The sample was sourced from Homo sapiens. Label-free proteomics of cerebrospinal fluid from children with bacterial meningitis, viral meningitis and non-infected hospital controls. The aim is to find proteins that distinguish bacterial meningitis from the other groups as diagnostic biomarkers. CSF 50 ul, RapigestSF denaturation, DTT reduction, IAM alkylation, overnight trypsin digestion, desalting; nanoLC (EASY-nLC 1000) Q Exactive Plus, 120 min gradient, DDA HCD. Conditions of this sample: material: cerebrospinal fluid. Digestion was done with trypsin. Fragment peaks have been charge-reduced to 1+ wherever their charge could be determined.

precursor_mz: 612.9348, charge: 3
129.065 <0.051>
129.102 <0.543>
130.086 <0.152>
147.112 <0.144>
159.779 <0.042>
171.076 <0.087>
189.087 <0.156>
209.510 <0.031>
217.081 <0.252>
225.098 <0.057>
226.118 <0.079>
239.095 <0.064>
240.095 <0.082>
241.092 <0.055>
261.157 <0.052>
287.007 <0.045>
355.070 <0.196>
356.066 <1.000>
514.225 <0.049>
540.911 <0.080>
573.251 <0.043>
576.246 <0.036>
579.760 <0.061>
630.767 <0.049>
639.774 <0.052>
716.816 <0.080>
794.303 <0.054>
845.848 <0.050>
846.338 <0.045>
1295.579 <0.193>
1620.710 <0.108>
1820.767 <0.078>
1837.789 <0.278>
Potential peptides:
* TDTSHHDQDH(+57.02)PTFNK 60%
* TDTSHHDQD(+57.02)HPTFNK 10%
* other 30%
Localization is not certain.
Neutral mass: 1835.783 Da
Interpreted peaks (best match):
129.102	y1-H2O
130.086	y1-NH3
147.112	y1
189.087	a2
217.081	b2
261.157	y2
540.911	y13 3+
579.760	y9 2+
639.774	y10-NH3 2+
716.816	y11 2+
794.303	b7
845.848	b14 2+
1295.579	y10
1620.710	y13